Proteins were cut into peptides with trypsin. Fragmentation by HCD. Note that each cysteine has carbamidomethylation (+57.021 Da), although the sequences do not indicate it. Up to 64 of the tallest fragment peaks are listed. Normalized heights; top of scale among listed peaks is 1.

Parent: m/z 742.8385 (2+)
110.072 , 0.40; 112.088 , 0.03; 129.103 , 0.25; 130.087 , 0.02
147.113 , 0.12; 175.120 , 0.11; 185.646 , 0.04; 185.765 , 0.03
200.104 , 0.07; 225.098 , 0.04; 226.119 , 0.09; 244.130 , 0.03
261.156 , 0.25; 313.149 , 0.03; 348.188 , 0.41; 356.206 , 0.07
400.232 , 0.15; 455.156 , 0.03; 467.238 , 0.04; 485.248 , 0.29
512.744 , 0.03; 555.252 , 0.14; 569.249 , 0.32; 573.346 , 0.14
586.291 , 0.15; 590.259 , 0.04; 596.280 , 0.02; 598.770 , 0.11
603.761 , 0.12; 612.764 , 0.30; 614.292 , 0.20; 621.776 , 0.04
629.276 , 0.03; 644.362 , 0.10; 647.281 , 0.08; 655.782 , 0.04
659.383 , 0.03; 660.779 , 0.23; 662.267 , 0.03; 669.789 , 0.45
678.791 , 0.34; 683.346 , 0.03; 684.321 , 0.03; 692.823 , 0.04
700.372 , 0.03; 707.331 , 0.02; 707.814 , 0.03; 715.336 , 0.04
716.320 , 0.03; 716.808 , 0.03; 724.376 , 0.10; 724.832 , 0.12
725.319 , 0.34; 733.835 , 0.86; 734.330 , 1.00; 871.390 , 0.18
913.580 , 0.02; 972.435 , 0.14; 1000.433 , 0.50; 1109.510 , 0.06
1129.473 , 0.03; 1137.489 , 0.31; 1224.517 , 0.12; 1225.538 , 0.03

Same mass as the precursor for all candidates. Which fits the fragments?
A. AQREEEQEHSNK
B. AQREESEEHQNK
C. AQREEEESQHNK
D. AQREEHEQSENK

Answer: A, AQREEEQEHSNK. b and y ions that find a matching peak: 16 for A, 13 for B, 13 for C and 14 for D.

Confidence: highly likely, 90%
Fragment ions: 110.07 (imm H), 112.09 (imm R-NH3), 129.10 (y1-H2O), 130.09 (y1-NH3), 147.11 (y1), 200.10 (b2), 225.10 (internal-HS), 244.13 (y2-NH3), 261.16 (y2), 348.19 (y3), 356.21 (b3), 467.24 (b4-H2O), 485.25 (b4), 569.25 (b9++), 586.29 (a5), 596.28 (b5-H2O), 603.76 (b10-H2O++), 612.76 (b10++), 614.29 (b5), 660.78 (b11-H2O++), 669.79 (b11++), 707.33 (y11++), 725.32 (b6-H2O), 733.84 (prec-H2O++), 734.33 (prec-NH3++), 871.39 (b7), 972.44 (a8), 1000.43 (b8), 1129.47 (y9), 1137.49 (b9), 1224.52 (b10)